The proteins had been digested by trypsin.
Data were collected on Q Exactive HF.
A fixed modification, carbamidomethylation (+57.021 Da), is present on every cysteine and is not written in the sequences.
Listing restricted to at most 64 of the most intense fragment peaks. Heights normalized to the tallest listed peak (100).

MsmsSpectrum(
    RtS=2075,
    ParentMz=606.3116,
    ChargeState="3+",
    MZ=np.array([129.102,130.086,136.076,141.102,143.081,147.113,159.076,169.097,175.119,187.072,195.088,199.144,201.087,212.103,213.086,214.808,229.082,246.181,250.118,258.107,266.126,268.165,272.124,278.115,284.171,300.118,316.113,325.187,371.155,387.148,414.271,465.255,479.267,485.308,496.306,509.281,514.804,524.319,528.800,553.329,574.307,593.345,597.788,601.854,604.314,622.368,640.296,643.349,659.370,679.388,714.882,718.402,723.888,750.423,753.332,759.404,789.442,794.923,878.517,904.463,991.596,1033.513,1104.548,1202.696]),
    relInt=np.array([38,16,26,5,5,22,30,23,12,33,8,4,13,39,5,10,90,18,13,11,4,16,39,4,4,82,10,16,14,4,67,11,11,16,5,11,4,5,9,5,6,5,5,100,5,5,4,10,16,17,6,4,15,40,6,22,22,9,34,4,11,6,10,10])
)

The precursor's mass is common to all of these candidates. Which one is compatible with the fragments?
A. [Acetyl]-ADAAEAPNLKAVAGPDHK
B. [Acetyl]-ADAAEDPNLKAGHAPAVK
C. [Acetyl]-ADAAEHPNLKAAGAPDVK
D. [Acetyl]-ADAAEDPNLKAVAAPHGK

(B)
The number of matched b and y ions is 9 for A, 20 for B, 9 for C and 17 for D.

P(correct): 99%
Annotated peaks: 601.854: y12²⁺ | 229.082: b2 | 300.118: b3 | 414.271: y4 | 750.423: y8 | 272.124: a3 | 212.103: int(PN) | 129.102: y1-H2O | 878.517: y9 | 187.072: int(DA) | 159.076: int(DA-CO) | 169.097: int(AP) | 147.113: y1 | 759.404: y15²⁺ | 246.181: y2 | 679.388: y7 | 659.370: y13²⁺ | 485.308: y5 | 130.086: y1-NH3 | 268.165: int(PAV) | 325.187: int(PNL) | 723.888: y14²⁺ | 371.155: b4 | 201.087: a2 | 991.596: y10 | 258.107: int(DAA) | 1202.696: y12 | 316.113: int(AED) | 794.923: y16²⁺ | 195.088: int(GH) | 714.882: y14-H2O²⁺ | 553.329: y11²⁺ | 496.306: y10²⁺ | 213.086: int(DP) | 622.368: y6 | 593.345: y12-NH3²⁺ | 524.319: int(PNLKA) | 141.102: int(AP-CO) | 143.081: int(AA) | 266.126: int(AGH) | 387.148: int(DAAE)